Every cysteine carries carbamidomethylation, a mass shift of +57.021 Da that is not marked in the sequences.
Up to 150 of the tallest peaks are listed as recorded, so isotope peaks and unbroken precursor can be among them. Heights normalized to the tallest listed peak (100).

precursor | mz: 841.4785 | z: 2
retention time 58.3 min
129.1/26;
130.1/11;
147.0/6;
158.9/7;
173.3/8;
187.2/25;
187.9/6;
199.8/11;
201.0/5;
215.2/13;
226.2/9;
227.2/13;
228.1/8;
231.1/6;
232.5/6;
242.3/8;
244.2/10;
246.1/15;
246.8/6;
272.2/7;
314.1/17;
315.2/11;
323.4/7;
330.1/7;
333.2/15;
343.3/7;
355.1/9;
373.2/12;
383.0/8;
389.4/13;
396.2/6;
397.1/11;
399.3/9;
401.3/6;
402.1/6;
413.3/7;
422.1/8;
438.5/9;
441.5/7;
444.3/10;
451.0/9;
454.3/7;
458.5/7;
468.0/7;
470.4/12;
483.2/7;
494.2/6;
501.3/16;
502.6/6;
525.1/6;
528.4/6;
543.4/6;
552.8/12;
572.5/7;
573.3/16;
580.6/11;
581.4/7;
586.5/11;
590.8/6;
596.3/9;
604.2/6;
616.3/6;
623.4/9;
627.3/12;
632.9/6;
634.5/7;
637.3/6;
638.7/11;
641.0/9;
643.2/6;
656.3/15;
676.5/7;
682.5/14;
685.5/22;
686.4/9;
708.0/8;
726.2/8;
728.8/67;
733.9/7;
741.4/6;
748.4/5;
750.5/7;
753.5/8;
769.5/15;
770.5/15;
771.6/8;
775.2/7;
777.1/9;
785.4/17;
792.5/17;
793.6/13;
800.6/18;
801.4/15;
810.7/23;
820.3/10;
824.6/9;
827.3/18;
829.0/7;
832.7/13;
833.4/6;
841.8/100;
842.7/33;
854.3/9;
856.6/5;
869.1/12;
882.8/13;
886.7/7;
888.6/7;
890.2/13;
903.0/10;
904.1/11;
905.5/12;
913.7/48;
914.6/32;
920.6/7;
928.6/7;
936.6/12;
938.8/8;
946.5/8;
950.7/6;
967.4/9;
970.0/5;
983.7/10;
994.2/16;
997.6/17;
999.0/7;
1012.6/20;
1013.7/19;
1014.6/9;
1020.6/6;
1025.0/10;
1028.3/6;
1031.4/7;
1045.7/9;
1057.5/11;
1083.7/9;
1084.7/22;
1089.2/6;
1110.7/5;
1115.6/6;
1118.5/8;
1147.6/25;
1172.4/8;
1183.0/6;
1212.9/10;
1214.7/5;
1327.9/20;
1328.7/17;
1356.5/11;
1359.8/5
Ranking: {"ILKDEAVIDIATAGPR": 0.99}
Formula: C74H128N20O24
Error: +0.8 ppm
Explained intensity: 22%
Bonds covered: 11 of 15
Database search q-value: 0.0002
Source protein: Ribonuclease D (rnd, A0A2N9AQ72)
Residues: 237-252
Order taken from the database: T12-G14, P15-R16
Explained peaks: 227.2 (b2) | 272.2 (y2) | 470.4 (b4) | 501.3 (y5) | 572.5 (y6) | 581.4 (b5-H2O) | 685.5 (y7) | 686.4 (y7 isotope) | 728.8 (y14²⁺) | 769.5 (b7) | 800.6 (y8) | 832.7 (parent-H2O²⁺) | 913.7 (y9) | 914.6 (y9 isotope) | 997.6 (b9) | 1012.6 (y10) | 1083.7 (y11) | 1110.7 (b10) | 1212.9 (y12) | 1327.9 (y13) | 1328.7 (y13 isotope)

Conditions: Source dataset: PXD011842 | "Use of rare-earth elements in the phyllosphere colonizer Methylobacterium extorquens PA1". Biological source: Methylorubrum extorquens PA1. Experimental condition: strain: PA1; material: bacterial cells. Protein cleavage by trypsin. The instrument was Orbitrap Fusion, and the fragmentation method was HCD. Fragment m/z values are accurate only to about 0.5.